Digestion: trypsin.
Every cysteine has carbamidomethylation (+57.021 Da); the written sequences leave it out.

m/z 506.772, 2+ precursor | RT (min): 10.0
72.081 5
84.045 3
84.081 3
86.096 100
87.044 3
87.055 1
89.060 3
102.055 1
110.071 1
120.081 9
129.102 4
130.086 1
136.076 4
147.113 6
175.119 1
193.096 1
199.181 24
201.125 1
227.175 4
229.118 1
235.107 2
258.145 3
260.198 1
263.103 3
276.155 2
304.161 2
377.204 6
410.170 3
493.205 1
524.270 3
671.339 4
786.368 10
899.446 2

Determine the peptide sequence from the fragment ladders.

Taking the precursor at m/z 506.772 with its charge of 2+, we get a neutral mass of 1011.529 Da.

y series, read from the C-terminus, beginning at water plus a proton (19.018):
y1 147.113: +128.095 = K
y2 276.155: +129.042 = E
y3 377.204: +101.049 = T
y4 524.270: +147.066 = F
y5 671.339: +147.069 = F
y6 786.368: +115.029 = D
y7 899.446: +113.078 = L/I
Final y -> MH+: 113.09 = L/I

matched_peptide = LLDFFTEK; calculated_mass = 1011.528 Da. The ladders do not distinguish L from I.

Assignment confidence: firm, 99%
Peak annotations: imm. L/I at 86.096, a_2 at 199.181, y_6 at 786.368, imm. F at 120.081, y_3 at 377.204, y_1 at 147.113, y_1-H2O at 129.102, b_2 at 227.175, y_5 at 671.339, internal DFF at 410.170, imm. E-H2O at 84.045, imm. K-NH3 at 84.081, y_4 at 524.270, internal DF at 263.103, y_2-H2O at 258.145, y_7 at 899.446, y_2 at 276.155, internal DF-CO at 235.107, internal LD at 229.118, y_1-NH3 at 130.086, imm. E at 102.055, internal LD-CO at 201.125